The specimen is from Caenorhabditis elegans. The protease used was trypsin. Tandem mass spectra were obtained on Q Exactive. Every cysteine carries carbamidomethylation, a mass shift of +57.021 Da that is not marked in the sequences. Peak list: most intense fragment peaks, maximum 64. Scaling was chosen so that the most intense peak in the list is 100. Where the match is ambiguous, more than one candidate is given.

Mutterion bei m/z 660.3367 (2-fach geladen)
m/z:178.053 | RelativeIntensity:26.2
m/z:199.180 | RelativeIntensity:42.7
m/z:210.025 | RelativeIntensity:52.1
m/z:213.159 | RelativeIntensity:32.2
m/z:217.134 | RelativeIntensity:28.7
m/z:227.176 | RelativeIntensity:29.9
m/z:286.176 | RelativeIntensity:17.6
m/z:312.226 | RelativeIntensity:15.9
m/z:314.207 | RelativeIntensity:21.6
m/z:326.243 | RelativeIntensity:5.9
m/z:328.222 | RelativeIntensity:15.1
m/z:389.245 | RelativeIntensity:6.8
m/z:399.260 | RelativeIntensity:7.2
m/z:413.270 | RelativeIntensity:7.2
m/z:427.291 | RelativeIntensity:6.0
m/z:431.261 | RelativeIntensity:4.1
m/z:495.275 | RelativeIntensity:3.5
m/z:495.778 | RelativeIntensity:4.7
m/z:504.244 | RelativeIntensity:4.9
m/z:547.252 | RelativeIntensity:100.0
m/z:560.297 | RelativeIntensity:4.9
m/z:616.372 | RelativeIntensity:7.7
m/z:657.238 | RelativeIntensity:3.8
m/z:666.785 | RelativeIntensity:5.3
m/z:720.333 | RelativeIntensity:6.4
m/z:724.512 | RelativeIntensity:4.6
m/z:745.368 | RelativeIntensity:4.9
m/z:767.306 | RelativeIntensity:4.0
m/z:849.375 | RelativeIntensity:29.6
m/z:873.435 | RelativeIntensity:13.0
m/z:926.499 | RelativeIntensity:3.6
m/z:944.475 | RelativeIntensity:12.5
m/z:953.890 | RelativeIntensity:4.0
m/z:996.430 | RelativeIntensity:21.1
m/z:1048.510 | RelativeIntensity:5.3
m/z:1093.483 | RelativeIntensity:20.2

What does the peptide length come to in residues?
11 residues in total.

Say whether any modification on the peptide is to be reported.
Modifications to report: none.

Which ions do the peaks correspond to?
199.18 -> a2; 227.18 -> b2; 431.26 -> y4; 547.25 -> y9++; 560.30 -> y5; 720.33 -> y6; 849.38 -> y7; 996.43 -> y8; 1093.48 -> y9

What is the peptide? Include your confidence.
ILPFECEGQVK (firm, 99%)